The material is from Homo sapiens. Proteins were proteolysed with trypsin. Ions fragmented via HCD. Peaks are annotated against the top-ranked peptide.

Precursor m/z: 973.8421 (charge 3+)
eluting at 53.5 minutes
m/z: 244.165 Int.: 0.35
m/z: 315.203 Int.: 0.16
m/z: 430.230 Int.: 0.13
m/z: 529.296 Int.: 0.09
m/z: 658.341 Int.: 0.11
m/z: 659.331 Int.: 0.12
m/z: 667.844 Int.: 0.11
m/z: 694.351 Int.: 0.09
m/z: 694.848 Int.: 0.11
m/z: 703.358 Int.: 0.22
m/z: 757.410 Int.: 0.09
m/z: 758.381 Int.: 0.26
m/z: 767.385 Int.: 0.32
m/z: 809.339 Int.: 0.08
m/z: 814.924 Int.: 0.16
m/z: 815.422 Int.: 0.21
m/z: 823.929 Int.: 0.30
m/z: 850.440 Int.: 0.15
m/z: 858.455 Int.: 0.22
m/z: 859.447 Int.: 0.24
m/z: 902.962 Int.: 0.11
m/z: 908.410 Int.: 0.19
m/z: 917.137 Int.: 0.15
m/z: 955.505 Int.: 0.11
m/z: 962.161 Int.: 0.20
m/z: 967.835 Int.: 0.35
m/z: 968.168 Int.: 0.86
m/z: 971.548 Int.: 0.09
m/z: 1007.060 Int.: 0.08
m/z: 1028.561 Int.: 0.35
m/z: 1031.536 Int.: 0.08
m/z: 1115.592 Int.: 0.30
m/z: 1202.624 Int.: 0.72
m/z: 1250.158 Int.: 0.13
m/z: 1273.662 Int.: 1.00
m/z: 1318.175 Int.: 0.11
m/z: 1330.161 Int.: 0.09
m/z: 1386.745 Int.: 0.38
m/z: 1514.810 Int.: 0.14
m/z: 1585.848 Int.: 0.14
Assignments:
- y2, 244.165
- y3, 315.203
- y4, 430.230
- y5, 529.296
- y6, 658.341
- b11-17^2, 659.331
- b11^2, 667.844
- b12-18^2, 694.351
- b12-17^2, 694.848
- b12^2, 703.358
- y7, 757.410
- b13-18^2, 758.381
- b13^2, 767.385
- b6, 809.339
- b14-18^2, 814.924
- b14-17^2, 815.422
- b14^2, 823.929
- b15-18^2, 850.440
- y8, 858.455
- b15^2, 859.447
- b16^2, 902.962
- b7, 908.410
- y26^3, 917.137
- precursor-18^3, 967.835
- precursor-17^3, 968.168
- y9, 971.548
- y10, 1028.561
- b19^2, 1031.536
- y11, 1115.592
- y12, 1202.624
- y13, 1273.662
- y25^2, 1318.175
- b25-17^2, 1330.161
- y14, 1386.745
- y15, 1514.810
- y16, 1585.848
Putative peptide: (ac)-KNHEEEVKGLQAQIASSGLTVEVDAPK
Confidence: almost certain, 99%
PTMs: acetylation on the N-terminus | Elemental formula: C125H207N35O45 | Mass error: +2.0 ppm | Bonds covered: 19 of 26 | From protein: Keratin, type I cytoskeletal 18 (KRT18, P05783) | Position in protein: 215-241 | Residues whose order the peaks leave open: H3-E6, K8-Q11, P26-K27